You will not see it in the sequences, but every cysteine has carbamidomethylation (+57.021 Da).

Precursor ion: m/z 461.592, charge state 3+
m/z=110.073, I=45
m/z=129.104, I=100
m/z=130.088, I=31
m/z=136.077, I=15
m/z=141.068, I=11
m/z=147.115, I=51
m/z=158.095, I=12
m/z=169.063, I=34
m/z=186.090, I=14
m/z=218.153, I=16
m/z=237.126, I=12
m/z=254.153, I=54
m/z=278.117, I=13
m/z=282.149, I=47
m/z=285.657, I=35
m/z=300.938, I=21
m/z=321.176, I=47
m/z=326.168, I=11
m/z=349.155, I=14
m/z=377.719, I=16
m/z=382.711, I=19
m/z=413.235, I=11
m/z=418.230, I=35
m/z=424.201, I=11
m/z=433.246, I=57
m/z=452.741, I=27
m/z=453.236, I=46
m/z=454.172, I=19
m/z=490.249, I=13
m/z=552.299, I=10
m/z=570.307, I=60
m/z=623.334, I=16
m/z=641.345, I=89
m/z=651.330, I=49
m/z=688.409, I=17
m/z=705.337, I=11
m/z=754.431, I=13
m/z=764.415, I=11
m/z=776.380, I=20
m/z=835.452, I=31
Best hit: HSNDLKGGAATIAK
Conf.: 90%
Share of listed intensity explained: 24%; Backbone bonds with an ion: 4 of 13; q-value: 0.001; Order taken from the database: H1-D4, L5-K6, G7-I12
Marked peaks: 110.073 [Imm-H], 129.104 [y(1)-H2O], 130.088 [y(1)-NH3], 147.115 [y(1)], 218.153 [y(2)], 454.172 [b(4)], 688.409 [y(8)]

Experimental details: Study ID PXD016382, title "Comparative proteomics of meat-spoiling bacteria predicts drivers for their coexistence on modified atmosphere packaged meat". The sample: material: bacterial cells; medium: meat simulation medium; time: exponential growth phase. The sample was digested using trypsin. Instrument used: Q Exactive HF-X. Fragmentation used: HCD.